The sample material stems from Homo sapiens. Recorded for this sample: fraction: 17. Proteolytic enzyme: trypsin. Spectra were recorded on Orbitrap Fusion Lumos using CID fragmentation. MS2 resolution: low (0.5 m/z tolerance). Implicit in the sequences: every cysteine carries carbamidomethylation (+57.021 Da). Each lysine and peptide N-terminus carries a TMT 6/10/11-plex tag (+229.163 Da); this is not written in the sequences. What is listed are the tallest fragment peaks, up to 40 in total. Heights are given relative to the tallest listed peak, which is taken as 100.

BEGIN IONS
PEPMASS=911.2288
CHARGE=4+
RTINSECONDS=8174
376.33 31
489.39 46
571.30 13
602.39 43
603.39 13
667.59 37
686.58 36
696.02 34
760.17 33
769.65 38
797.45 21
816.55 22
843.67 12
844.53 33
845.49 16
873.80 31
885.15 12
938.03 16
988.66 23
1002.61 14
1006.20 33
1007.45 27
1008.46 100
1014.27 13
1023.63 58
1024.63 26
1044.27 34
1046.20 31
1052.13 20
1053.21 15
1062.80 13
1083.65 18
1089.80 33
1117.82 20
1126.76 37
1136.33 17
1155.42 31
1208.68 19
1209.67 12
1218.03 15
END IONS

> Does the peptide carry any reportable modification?
Yes, report oxidation on M11.

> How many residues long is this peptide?
30 residues.

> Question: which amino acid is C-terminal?
Lysine (K)

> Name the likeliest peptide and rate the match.
INNPELLGQYM[Oxidation]IDAGTEFGPGTAYGNALIK
Confidence: 99%

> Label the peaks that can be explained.
376.33,y(1) +K
489.39,y(2) +I
602.39,y(3) +L
844.53,y(6) +GNA
667.59,y(11)++
696.02,y(12)++ +G
1006.20,y(18)++
1062.80,y(19)++ +I
1136.33,y(20)++ +M[Oxidation]
1218.03,y(21)++ +Y
571.30,b(3) +INN
797.45,b(5) +PE
1023.63,b(7) +LL
1208.68,b(9) +GQ
816.55,b(12)++ +YM[Oxidation]I
938.03,b(15)++ +DAG
988.66,b(16)++ +T
1126.76,b(18)++ +EF
1155.42,b(19)++ +G
1044.27,b(17)-H2O++
1117.82,b(18)-H2O++
769.65,y(13)++ or y(5)-H2O
603.39,y(3) isotope
845.49,y(6) isotope
1024.63,b(7) isotope
1209.67,b(9) isotope

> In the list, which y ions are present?
y1, y2, y3, y6, y11, y12, y18, y19, y20 and y21.